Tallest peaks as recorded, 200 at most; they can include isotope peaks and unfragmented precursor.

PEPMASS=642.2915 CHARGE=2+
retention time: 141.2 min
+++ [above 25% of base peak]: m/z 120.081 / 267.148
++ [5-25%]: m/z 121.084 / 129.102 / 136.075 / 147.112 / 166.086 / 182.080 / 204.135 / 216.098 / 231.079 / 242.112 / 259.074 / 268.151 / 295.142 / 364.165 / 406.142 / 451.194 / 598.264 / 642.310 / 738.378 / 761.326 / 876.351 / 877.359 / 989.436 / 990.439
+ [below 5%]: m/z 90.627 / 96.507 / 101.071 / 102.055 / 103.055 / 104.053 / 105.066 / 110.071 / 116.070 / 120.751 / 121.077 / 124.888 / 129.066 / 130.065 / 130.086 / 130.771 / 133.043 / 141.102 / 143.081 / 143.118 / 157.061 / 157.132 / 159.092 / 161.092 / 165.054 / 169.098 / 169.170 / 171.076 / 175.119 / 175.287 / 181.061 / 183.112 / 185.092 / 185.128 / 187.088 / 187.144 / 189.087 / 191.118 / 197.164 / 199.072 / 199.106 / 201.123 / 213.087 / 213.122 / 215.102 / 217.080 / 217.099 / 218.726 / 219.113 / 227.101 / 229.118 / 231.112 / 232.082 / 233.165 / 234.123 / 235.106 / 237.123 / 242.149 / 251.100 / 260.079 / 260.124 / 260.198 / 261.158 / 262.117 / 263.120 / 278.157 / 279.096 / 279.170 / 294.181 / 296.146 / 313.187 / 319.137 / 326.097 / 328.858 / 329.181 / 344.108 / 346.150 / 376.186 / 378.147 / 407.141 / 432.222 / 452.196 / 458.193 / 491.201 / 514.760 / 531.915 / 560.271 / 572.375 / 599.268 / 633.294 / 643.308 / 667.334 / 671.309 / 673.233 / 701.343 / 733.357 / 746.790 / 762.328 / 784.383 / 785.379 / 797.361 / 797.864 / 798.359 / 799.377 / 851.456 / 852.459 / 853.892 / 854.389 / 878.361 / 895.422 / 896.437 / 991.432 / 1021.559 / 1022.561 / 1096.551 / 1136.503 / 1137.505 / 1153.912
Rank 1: FFLDYFSC[Carbamidomethyl]GK
P(correct): 99%
Not ruled out: -
Calculated mass: 1282.5692 Da | Matched intensity: 57% | Bond coverage: 9 of 9 | Protein match: Trifunctional purine biosynthetic protein adenosine-3 (GART, P22102) | Residues: 533-542 | Taxon: Homo sapiens
Fragment ions: y(1) (147.112); y(2) (204.135); y(3) (364.165); y(4) (451.194); y(5) (598.264); y(6) (761.326); y(7) (876.351); y(8) (989.436); y(9) (1136.503); b(2) (295.142); y(1)-18 (129.102); y(1)-17 (130.086); a(2) (267.148); internal-LD-28 (201.123); internal-LD (229.118); internal-FL-28 (233.165); internal-FS (235.106); internal-DY-28 (251.100); internal-FL (261.158); internal-DY (279.096); internal-FLD (376.186); Imm-F (120.081); Imm-C(cam) (133.043); Imm-Y (136.075); Imm-F+i (121.084); a(2)+i (268.151); b(2)+i (296.146); y(4)+i (452.196); y(5)+i (599.268); y(6)+i (762.328); y(7)+i (877.359); y(7)+2i (878.361); y(8)+i (990.439); y(9)+i (1137.505)

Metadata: The specimen is from Homo sapiens. Sample conditions: strain: K562; treatment: none (nuclear proteome); extract: nuclear extract, FASP digest; method: label-free, SAX fractionation; fraction: SAX pH 3. These are HCD spectra.